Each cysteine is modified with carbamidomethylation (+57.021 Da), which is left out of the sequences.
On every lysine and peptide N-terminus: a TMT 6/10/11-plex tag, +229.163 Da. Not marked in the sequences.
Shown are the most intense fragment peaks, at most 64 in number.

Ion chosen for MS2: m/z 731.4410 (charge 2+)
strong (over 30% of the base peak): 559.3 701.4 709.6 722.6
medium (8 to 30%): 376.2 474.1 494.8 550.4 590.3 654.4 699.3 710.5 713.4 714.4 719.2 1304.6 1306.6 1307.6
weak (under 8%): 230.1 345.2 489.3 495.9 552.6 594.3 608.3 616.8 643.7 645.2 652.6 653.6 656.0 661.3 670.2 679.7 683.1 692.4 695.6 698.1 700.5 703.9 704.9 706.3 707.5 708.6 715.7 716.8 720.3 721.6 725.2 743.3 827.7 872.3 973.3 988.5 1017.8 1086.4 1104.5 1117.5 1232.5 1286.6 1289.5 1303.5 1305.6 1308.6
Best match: DELRETLK
Match probability: 0.99
Mods: only the fixed ones
Elemental formula: C58[13C]8H114N14[15N]2O20
Theoretical neutral mass: 1460.8604 Da
Mass error: +4.8 ppm
Matched intensity: 46%
Bonds covered: 6 of 7
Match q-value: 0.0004
From protein: Alanine--tRNA ligase, cytoplasmic (AARS1, P49588)
Location: 813-820
Residues whose order the peaks leave open: L3-R4
Peaks accounted for: y1 = 376.2, y2 = 489.3, y3 = 590.3, y4 = 719.2, y6 = 988.5, y6^2+ = 494.8, b1 = 345.2, b2 = 474.1, b4 = 743.3, b5 = 872.3, b6 = 973.3, b7 = 1086.4, y7-H2O^2+ = 550.4, a3 or y7^2+ = 559.3, p-H2O^2+ = 722.6, y4 M+1 = 720.3

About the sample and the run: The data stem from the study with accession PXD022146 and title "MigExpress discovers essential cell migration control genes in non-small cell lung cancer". The sample comes from Homo sapiens. Urea lysis, in-solution tryptic digestion, SepPAK cleanup, TMT10plex labelling, trimodal mixed-mode fractionation into 32 fractions; DDA multi-notch MS3 on Orbitrap Fusion Lumos, 1 h gradient per fraction. Conditions of this sample: material: cultured cells (cell lysate); medium: RPMI with 10% FBS. The protein sample was treated with trypsin for digestion. Tandem mass spectra were obtained on Orbitrap Fusion Lumos by means of CID fragmentation. The fragment scans are low resolution (about ±0.5 m/z).